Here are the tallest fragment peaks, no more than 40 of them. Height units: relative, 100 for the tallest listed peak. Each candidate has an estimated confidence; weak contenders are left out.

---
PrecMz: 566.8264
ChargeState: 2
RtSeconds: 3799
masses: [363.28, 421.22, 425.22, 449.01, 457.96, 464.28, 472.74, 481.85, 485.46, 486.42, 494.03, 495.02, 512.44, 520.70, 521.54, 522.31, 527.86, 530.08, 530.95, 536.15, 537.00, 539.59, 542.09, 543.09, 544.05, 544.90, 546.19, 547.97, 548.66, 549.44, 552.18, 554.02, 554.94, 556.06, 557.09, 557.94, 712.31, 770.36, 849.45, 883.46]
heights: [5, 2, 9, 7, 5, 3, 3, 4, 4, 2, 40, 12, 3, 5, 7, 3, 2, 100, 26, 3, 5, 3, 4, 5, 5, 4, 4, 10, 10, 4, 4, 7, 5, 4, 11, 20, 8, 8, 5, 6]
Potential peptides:
#1 GLLHSFDLPK(+6) (prob. 0.98)
Modified residues: a heavy SILAC label on K10 | Molecular formula: C47[13C]6H83N13O14 | Theoretical neutral mass: 1131.6384 Da | Error: -0.1 ppm | Cleavages seen: 4 of 9 | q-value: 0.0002 | Source protein: Eukaryotic translation initiation factor 2A (Eif2a, Q8BJW6) | Residues: 68-77 | Neutral mass: 1131.638 Da
Peak labels: 363.28 [y3], 712.31 [y6], 849.45 [y7], 425.22 [y7^2], 421.22 [b4], 770.36 [b7], 883.46 [b8], 557.94 [p-H2O^2]

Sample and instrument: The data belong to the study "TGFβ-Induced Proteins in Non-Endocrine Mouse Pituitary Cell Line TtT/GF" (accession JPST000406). The biological material was derived from Mus musculus. Proteolysis: trypsin. Measurements were performed with LTQ Orbitrap as the instrument. MS2 resolution: low (0.5 m/z tolerance).